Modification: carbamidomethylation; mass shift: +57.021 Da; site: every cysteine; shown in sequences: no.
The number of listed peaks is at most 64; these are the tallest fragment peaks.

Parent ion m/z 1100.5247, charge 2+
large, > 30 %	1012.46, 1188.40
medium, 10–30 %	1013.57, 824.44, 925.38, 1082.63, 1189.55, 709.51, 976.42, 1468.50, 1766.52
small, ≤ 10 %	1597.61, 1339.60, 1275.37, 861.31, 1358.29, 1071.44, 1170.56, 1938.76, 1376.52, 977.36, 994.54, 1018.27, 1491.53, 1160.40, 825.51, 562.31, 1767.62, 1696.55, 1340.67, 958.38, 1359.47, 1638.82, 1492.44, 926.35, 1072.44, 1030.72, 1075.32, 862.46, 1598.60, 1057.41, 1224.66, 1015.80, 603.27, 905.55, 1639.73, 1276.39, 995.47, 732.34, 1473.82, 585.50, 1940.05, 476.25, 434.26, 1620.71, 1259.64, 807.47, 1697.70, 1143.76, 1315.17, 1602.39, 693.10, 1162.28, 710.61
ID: GILGYVEEDLVSTDFQGDSR
ID confidence: 99%
Modifications: none | Theoretical neutral mass: 2199.0332 Da | Precursor mass error: +0.8 ppm | Share of listed intensity explained: 83% | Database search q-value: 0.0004 | Neutral mass: 2199.035 Da | Stretches of unproven order: G1-Y5, L10-V11, G17-D18, S19-R20
Assigned peaks: y4 at 434.26 | a5 at 476.25 | y5 at 562.31 | b6 at 603.27 | y6 at 709.51 | y6 isotope at 710.61 | b7 at 732.34 | y7 at 824.44 | y7 isotope at 825.51 | b8 at 861.31 | b8 isotope at 862.46 | y8 at 925.38 | y8 isotope at 926.35 | b9-H2O at 958.38 | b9 at 976.42 | b9 isotope at 977.36 | y9 at 1012.46 | y9 isotope at 1013.57 | b10-H2O at 1071.44 | b10-H2O isotope at 1072.44 | b11-H2O at 1170.56 | b11 at 1188.40 | b11 isotope at 1189.55 | y11 at 1224.66 | b12 at 1275.37 | b12 isotope at 1276.39 | y12 at 1339.60 | y12 isotope at 1340.67 | b13 at 1376.52 | y13 at 1468.50 | b14 at 1491.53 | b14 isotope at 1492.44 | y14 at 1597.61 | y14 isotope at 1598.60 | b15-H2O at 1620.71 | b15 at 1638.82 | b15 isotope at 1639.73 | y15 at 1696.55 | y15 isotope at 1697.70 | b16 at 1766.52 | b16 isotope at 1767.62 | b18 at 1938.76

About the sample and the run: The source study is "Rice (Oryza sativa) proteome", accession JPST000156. organism=Oryza sativa. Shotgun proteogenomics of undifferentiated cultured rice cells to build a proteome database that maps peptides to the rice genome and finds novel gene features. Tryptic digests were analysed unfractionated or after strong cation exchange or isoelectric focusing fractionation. Proteins were digested with trypsin. Analysis was carried out on LTQ Orbitrap. Fragment tolerance: 0.5 m/z.